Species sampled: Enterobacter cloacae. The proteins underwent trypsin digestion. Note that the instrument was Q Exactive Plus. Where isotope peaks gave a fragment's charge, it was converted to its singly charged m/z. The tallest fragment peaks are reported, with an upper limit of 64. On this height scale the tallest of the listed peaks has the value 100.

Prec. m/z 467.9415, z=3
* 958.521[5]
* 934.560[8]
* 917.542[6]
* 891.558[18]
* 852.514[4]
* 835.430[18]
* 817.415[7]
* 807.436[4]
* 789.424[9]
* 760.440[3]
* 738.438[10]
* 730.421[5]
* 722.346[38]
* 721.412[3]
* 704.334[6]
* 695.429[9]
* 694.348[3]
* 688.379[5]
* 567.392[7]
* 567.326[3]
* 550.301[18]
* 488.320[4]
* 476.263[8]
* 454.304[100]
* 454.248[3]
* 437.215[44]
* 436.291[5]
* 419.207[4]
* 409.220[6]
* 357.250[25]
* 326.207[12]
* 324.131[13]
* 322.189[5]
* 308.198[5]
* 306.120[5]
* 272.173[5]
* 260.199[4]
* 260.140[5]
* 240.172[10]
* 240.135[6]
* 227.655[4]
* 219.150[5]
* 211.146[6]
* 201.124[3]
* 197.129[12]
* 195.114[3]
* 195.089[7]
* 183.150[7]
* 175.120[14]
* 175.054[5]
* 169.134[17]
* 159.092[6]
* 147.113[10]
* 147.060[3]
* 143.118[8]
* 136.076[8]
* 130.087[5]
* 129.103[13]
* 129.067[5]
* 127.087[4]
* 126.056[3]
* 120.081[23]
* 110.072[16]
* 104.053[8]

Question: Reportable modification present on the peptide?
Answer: No modifications to list.

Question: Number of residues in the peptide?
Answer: A total of 13 residues.

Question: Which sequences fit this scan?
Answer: HGELLDGLLPPLK [high]

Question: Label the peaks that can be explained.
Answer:
y1 147.113
y2 260.199
y3 357.250
y4 454.304
y4^2 227.655
y5 567.392
y8 852.514
b2 195.089
b3 324.131
b4 437.215
b5 550.301
b7 722.346
b8 835.430
y1-H2O 129.103
y1-NH3 130.087
y4-H2O 436.291
b3-H2O 306.120
b4-H2O 419.207
b7-H2O 704.334
b8-H2O 817.415
b8-H2O^2 409.220
a8 807.436
internal LP-CO 183.150
internal PP 195.114
internal LP 211.146
internal LPP 308.198
immonium H 110.072

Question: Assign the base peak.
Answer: Peak m/z 454.304 -> y4: the last 4 residues (PPLK), charge 1+.